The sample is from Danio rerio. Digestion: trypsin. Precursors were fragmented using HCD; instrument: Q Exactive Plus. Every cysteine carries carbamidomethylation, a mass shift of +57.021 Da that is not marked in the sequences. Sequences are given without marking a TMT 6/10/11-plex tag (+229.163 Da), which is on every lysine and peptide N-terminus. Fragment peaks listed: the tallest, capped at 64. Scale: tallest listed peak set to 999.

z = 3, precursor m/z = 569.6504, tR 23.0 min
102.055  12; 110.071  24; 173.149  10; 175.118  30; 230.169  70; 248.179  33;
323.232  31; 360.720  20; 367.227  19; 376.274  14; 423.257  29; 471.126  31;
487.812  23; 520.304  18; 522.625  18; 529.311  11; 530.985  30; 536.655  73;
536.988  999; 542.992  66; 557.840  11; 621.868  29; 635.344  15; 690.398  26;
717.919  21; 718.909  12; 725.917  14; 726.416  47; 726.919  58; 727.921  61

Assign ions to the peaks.
y1 at 175.118; y3^2 at 323.232; y6^2 at 487.812; b1 at 367.227; y8-H3PO4^2 at 557.840; y9-H3PO4^2 at 621.868; b4-H3PO4 at 635.344; b9-H3PO4^2 at 717.919; prec-H3PO4^3 at 536.988; Imm-E at 102.055; Imm-H at 110.071; cleaved tag at 230.169

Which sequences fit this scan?
HQAS(+79.97)ISELKR [85%]; alternatively HQASIS(+79.97)ELKR [10%]
Positional isomers that this scan does not fully resolve.

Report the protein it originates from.
Band 4.1-like protein 2 isoform X1 (wu:fi46h04, A0AC58I782), residues 674 to 683.

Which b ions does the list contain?
b1.

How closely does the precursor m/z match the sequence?
theoretical_mz=569.6500; error=+0.7 ppm.